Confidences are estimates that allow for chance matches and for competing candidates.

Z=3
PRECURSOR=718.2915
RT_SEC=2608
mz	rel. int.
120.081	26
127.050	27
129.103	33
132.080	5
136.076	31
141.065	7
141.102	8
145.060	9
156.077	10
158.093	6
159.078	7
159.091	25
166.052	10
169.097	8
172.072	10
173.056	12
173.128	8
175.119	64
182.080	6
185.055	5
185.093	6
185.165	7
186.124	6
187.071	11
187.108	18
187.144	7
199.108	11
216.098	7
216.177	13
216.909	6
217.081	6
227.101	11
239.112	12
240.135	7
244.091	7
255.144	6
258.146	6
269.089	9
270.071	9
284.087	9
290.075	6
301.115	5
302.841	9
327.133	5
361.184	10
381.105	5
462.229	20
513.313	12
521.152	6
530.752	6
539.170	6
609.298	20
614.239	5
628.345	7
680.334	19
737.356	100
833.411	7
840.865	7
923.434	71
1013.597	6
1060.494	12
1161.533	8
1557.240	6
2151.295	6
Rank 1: GDNGEM[Oxidation]QDETHWGAFTADR
How sure: very high
Runners-up: none close
Mods: oxidation on M6
Neutral mass: 2151.853 Da
Stretches of unproven order: G1-D2, N3-E5, M6-E9, A17-D18
Explained peaks: 120.081 is immonium F; 145.060 is a2+; 158.093 is y1-NH3+; 159.091 is immonium W; 172.072 is int. NG; 173.056 is b2+; 175.119 is y1+; 187.071 is int. GE; 216.098 is int. QD-CO; 239.112 is int. TH; 244.091 is int. QD; 269.089 is b3-H2O+; 270.071 is b3-NH3+; 301.115 is int. NGE; 361.184 is y3+; 462.229 is y4+; 530.752 is y9++; 609.298 is y5+; 680.334 is y6+; 737.356 is y7+; 840.865 is y14++; 923.434 is y8+; 1060.494 is y9+; 1161.533 is y10+

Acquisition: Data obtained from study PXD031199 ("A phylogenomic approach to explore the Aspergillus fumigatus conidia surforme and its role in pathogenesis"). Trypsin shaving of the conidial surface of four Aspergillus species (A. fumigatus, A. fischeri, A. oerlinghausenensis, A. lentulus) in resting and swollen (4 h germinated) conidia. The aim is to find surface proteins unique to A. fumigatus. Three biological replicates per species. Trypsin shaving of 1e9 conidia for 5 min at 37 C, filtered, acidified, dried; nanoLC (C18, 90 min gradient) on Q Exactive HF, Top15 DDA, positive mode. Conditions of this sample: material: conidial surface peptides (trypsin shaving); medium: potato dextrose agar. The proteins had been digested by trypsin. For these measurements the instrument was Q Exactive HF.